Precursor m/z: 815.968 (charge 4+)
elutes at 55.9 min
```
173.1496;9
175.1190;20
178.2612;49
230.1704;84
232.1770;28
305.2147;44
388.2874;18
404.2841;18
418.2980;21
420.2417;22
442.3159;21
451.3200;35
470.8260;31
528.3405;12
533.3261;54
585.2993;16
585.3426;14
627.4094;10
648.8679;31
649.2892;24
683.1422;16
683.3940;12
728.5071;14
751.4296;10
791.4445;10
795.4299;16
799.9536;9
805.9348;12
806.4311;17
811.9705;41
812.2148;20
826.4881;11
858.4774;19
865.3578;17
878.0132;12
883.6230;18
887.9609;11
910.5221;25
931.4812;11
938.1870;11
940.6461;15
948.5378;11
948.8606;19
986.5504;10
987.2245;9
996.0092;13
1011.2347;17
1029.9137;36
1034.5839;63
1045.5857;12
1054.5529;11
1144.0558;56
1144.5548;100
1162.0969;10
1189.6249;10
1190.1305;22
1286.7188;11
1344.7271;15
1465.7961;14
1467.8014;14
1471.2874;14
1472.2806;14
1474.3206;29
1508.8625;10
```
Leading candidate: [TMTpro]-DVTK[TMTpro]EDQGEYSFVVDGK[TMTpro]K[TMTpro] (prob. 0.90)
Calculated mass: 3259.8082 Da
Explained intensity: 20%
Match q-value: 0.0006
Protein match: Titin (Ttn, A2ASS6)
Location: 2333-2350
Measured neutral mass: 3259.843 Da
Order not shown by the fragments: V2-D6, Q7-E9, Y10-F12
Assignments: 451.3200: y1 | 883.6230: y2 | 442.3159: y2++ | 940.6461: y3 | 470.8260: y3++ | 528.3405: y4++ | 627.4094: y6++ | 420.2417: b1 | 648.8679: b6++ | 805.9348: b9++ | 996.0092: b12-NH3++ | 305.2147: cleaved tag | 806.4311: b9++ isotope

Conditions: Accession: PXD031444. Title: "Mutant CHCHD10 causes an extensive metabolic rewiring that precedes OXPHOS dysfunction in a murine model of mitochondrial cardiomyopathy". This one is from Mus musculus. The protein sample was treated with trypsin for digestion. Instrument used: Orbitrap Fusion Lumos. Fragmentation used: HCD.